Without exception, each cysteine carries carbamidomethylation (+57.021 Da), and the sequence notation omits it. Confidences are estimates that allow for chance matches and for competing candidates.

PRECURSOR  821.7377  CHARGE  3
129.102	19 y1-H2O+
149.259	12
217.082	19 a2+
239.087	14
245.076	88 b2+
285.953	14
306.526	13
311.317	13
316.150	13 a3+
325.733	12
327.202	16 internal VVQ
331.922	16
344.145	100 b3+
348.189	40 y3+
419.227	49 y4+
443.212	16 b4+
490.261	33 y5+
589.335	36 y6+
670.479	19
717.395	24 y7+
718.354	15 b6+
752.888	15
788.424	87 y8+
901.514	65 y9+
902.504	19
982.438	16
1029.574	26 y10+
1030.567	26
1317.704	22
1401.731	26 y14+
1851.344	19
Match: DEVVQFSDAAGDSLQLAQVAASNK
Match probability: 99%
Modified residues: none
Chemical formula: C104H167N29O40
Calculated monoisotopic mass: 2462.1925 Da
Error: -0.5 ppm
Share of listed intensity explained: 75%
Order not shown by the fragments: D1-E2, Q5-F6, S7-A10, G11-L14, S22-K24

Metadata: The peptides come from proteins digested with trypsin. These are HCD spectra acquired on Q Exactive HF.